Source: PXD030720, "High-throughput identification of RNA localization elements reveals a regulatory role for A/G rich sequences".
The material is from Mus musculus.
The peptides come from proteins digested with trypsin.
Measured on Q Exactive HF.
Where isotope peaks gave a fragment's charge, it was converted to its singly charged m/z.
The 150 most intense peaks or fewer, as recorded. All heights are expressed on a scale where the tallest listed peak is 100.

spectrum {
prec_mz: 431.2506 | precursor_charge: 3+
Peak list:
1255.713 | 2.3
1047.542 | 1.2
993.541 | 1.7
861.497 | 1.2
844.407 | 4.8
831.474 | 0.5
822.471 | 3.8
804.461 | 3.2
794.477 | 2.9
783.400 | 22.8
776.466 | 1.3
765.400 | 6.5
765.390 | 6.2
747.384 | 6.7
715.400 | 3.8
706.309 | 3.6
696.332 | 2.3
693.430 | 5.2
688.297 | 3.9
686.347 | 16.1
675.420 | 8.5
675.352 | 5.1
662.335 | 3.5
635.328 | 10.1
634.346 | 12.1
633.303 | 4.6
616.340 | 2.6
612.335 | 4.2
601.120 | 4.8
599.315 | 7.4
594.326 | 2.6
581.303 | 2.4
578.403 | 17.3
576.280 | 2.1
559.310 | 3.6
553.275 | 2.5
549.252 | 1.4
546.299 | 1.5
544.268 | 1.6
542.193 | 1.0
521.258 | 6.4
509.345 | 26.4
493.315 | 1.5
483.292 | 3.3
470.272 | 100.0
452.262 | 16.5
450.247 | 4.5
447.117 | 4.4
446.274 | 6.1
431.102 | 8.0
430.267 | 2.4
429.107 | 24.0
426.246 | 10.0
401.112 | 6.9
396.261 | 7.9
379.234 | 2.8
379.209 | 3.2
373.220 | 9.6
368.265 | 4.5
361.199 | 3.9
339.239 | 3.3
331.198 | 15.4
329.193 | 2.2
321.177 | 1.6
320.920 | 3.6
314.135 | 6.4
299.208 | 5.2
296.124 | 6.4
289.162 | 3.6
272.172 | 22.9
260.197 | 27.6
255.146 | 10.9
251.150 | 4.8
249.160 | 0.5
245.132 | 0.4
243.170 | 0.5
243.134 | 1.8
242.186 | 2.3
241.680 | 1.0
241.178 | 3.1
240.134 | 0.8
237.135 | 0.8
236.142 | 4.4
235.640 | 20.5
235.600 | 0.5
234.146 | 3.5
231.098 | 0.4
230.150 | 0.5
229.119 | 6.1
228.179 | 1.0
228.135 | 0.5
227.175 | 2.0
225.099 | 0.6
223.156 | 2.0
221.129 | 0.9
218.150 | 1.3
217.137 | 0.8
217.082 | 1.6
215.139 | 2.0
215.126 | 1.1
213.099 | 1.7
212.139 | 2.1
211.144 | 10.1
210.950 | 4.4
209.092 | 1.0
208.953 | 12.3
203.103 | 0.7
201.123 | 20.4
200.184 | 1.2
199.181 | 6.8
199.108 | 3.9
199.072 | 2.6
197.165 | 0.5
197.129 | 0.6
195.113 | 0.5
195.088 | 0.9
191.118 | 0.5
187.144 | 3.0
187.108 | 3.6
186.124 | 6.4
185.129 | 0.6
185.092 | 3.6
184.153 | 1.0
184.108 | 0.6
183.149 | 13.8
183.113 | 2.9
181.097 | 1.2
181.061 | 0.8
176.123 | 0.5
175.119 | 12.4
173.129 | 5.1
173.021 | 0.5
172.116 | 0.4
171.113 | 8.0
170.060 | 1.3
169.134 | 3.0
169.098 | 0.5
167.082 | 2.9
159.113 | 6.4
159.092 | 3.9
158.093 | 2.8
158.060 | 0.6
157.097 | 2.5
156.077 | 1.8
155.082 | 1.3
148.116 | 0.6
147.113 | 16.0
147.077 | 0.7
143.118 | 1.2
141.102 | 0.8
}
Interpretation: LGKPIPSEPTPR (prob. 99%)
PTMs: none | Error: +0.3 ppm | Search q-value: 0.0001 | Source protein: Zinc finger RNA binding protein 2 (Zfr2, E9Q5M4) | Protein positions: 286-297 | Taxon: Mus musculus | Precursor neutral mass: 1290.730 Da
Fragment ions: 141.10 = b3-H2O++; 143.12 = a2; 157.10 = PS-CO internal; 158.09 = y1-NH3; 167.08 = PS-H2O internal; 171.11 = b2; 172.12 = b2 iso1; 175.12 = y1; 176.12 = y1 iso1; 181.10 = PT-H2O internal; 183.15 = PI-CO internal; 184.15 = PI-CO internal iso1; 185.09 = PS internal; 186.12 = GK internal; 199.07 = SE-H2O internal; 199.11 = PT internal; 211.14 = PI internal; 217.08 = SE internal; 235.64 = y4++; 236.14 = y4++ iso1; 255.15 = y2-NH3; 272.17 = y2; 296.12 = PSE-H2O internal; 299.21 = b3; 314.14 = PSE internal; 339.24 = KPI internal; 368.27 = a4; 373.22 = y3; 379.23 = b4-NH3; 396.26 = b4; 452.26 = y4-H2O; 470.27 = y4; 509.35 = b5; 581.30 = y5-H2O; 599.32 = y5; 675.42 = b7-H2O; 686.35 = y6; 693.43 = b7; 765.39 = y7-H2O; 783.40 = y7; 794.48 = a8; 804.46 = b8-H2O; 822.47 = b8; 993.54 = y9